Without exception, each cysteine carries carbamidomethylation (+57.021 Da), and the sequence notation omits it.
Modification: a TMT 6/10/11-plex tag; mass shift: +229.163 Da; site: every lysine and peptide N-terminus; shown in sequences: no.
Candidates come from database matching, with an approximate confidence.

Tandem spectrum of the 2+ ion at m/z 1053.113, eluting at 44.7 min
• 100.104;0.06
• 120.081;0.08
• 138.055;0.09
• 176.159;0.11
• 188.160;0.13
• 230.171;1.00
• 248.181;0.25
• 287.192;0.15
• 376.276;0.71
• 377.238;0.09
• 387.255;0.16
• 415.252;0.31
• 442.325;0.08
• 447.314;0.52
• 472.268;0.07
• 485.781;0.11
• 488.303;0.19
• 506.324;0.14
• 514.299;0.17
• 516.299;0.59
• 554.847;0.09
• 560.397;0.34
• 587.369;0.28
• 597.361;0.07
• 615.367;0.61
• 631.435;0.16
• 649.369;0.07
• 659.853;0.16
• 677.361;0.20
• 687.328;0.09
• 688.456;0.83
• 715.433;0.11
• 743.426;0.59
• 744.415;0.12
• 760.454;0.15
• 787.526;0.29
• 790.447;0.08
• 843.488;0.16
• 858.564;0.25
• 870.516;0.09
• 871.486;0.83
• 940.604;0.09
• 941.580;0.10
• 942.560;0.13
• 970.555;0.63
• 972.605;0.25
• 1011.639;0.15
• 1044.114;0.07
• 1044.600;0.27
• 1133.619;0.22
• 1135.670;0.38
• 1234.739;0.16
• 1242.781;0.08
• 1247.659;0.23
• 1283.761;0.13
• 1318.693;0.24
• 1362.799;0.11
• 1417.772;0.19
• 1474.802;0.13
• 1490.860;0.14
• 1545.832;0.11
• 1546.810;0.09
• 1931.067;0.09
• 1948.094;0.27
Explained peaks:
376.28  y1
447.31  y2
560.40  y3
631.44  y4
688.46  y5
787.53  y6
858.56  y7
972.61  y8
1135.67  y9
1234.74  y10
1362.80  y11
1490.86  y12
287.19  b1
415.25  b2
516.30  b3
615.37  b4
743.43  b5
871.49  b6
970.56  b7
1133.62  b8
1247.66  b9
1318.69  b10
1417.77  b11
1545.83  b13
597.36  b4-H2O
387.26  a2
488.30  a3
587.37  a4
715.43  a5
843.49  a6
942.56  a7
1044.11  prec-H2O²⁺
1044.60  prec-NH3²⁺
230.17  whole tag
Peptide: GQTVQQVYNAVGALAK, 0.99
Modifications: only the fixed ones
Formula: C88[13C]8H159N23[15N]2O27
Calculated monoisotopic mass: 2104.2046 Da
Explained intensity: 76%
Cleavages seen: 15 of 15
Neutral mass: 2104.211 Da

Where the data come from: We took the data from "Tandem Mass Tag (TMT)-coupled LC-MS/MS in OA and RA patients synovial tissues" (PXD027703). The sample was obtained from Homo sapiens. Cleaved with trypsin. Mass spectrometer: Q Exactive. Fragmentation method: HCD.